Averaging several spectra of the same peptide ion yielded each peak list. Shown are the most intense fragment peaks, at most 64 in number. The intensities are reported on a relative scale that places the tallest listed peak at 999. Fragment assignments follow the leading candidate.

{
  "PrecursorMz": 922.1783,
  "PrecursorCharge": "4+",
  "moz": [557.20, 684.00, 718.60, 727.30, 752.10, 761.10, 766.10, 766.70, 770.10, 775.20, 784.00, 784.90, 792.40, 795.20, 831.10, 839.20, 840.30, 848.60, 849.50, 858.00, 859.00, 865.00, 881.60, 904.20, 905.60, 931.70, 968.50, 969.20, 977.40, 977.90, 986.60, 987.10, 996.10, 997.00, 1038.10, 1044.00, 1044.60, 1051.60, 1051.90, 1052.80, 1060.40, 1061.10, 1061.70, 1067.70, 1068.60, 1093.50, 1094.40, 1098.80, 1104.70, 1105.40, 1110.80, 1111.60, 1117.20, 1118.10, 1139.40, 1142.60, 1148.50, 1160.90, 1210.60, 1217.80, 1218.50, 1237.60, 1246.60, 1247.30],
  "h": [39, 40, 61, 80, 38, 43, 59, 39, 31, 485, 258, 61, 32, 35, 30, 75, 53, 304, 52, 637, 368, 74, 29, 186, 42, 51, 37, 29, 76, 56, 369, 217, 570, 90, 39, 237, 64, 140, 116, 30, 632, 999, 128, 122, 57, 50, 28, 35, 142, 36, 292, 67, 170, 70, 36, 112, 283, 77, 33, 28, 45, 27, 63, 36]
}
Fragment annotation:
858.00  y15 2+
996.10  y17 2+ +EF
1060.40  y18 2+ +E
1117.20  y19 2+ +L
1246.60  y22 2+ +GDS
1044.00  y28 3+
1067.70  y29 3+ +A
1110.80  y30 3+ +E
1148.50  y31 3+ +I
557.20  b5
1093.50  b10
727.30  b14 2+
784.00  b15 2+ +L
848.60  b16 2+ +E
986.60  b18 2+ +EF
1051.60  y18-H2O 2+
904.20  b17-H2O 2+
1094.40  b10 M+1
Top hit: DQIEAPKPDVTGDSLEEFPDDYEGDKSETAIFK 99%
Mods: none | Share of listed intensity explained: 50% | Bond coverage: 10 of 32 | Protein match: 40 kDa peptidyl-prolyl cis-trans isomerase (wis2, Q11004) | Residues: 170-202

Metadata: Source organism: Schizosaccharomyces pombe. Peptide fragmentation: CID. Fragment m/z values are accurate only to about 0.5.